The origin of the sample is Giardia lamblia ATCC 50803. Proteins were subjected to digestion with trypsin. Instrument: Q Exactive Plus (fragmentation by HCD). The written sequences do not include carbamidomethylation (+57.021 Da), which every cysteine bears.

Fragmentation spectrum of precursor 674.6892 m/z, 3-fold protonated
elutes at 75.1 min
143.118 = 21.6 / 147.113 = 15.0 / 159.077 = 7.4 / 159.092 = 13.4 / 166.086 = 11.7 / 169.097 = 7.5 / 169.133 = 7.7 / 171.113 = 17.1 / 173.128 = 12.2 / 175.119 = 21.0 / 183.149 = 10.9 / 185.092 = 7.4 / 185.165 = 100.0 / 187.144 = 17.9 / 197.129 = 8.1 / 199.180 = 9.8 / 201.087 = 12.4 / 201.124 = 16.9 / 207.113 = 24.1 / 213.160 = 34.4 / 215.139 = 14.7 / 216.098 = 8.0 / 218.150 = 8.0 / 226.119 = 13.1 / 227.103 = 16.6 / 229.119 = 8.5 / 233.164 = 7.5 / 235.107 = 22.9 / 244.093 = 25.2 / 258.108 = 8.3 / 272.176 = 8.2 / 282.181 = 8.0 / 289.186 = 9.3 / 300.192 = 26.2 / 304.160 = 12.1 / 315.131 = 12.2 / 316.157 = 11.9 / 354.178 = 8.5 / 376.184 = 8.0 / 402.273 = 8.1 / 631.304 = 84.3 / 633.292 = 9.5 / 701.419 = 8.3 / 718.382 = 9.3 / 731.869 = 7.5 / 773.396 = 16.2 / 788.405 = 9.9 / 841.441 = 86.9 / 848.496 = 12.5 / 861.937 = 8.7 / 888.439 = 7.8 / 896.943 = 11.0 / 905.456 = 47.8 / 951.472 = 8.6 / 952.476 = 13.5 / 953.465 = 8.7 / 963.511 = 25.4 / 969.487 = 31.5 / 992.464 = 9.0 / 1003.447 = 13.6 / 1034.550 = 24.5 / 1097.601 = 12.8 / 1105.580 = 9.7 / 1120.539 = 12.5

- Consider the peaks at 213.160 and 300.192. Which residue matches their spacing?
  Observed 87.032, residue mass 87.032, matched to serine (S).

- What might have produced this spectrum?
  VISFLDSYKQPLPTEER
Estimated probability: 0.99
Could also be: -

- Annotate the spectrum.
  y1+ at 175.119; y2+ at 304.160; y5+ at 631.304; y5++ at 316.157; y7+ at 841.441; y9+ at 1097.601; y12++ at 731.869; y13++ at 788.405; y14++ at 861.937; y15++ at 905.456; b2+ at 213.160; b3+ at 300.192; y8-NH3+ at 952.476; y15-NH3++ at 896.943; b3-H2O+ at 282.181; a2+ at 185.165; internal IS-CO at 173.128; internal IS at 201.124; internal SF-CO at 207.113; internal QP at 226.119; internal LD at 229.119; internal SF at 235.107; internal FLD at 376.184

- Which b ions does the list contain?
  b2 and b3.